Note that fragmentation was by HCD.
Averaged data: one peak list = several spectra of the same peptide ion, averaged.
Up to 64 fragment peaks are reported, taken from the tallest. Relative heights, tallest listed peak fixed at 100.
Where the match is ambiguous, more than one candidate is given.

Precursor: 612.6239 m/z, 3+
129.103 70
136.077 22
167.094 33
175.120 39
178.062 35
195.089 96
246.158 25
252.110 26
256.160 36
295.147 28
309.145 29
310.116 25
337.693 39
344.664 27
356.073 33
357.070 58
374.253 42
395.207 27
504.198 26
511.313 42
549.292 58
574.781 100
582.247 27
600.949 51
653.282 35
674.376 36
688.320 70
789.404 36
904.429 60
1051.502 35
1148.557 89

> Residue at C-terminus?
The residue is arginine (R).

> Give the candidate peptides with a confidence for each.
GHGHDLAPFDDYHKAR
P(correct): 99%

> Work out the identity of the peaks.
y1 175.120
y2 246.158
y3 374.253
y4 511.313
y4^2 256.160
y5 674.376
y5^2 337.693
y6 789.404
y6^2 395.207
y7 904.429
y8 1051.502
y9 1148.557
y9^2 574.781
b2 195.089
b3 252.110
b5 504.198
b6^2 309.145
b7 688.320
b7^2 344.664
a2 167.094
internal GHD 310.116
imm(Y) 136.077